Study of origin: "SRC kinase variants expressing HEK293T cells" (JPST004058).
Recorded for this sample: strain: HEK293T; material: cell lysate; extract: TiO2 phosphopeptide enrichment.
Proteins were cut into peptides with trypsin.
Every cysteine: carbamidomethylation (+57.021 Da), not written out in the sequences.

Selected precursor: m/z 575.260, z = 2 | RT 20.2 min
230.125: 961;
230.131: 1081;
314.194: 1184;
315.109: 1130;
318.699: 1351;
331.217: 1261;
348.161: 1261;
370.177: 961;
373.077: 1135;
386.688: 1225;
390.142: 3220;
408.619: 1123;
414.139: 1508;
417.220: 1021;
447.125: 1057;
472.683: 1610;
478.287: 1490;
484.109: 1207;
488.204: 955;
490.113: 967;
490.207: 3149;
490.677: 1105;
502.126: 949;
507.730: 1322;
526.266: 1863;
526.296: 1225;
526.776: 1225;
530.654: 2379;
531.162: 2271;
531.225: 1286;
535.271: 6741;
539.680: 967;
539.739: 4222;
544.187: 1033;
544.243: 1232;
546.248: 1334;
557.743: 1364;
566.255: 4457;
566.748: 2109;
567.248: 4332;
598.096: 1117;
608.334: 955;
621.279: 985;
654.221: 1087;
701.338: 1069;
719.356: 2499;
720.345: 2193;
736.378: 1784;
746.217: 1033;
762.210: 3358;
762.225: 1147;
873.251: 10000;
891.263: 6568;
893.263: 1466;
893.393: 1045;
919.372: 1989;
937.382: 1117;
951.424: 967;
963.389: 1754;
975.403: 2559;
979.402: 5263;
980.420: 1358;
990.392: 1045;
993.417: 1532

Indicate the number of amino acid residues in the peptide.
The peptide has 8 residues.

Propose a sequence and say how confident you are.
AVY[Phospho]EEFRR
Match probability: 99%

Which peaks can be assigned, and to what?
314.194 → y2-NH3
331.217 → y2
414.139 → b3
478.287 → y3
488.204 → b7++
490.207 → y6++
526.266 → parent-H3PO4++
531.225 → y7-NH3++
539.739 → y7++
566.255 → parent-H2O++
566.748 → parent-NH3++
654.221 → b5-H2O
719.356 → y5-NH3
736.378 → y5
975.403 → b7
979.402 → y6

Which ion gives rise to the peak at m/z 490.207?
The signal at m/z 490.207 is annotated y6++: the last 6 residues (YEEFRR), charge 2+.

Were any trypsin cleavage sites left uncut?
Missed cleavages: 1; C-terminal to R7.

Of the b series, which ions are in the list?
b3 and b7.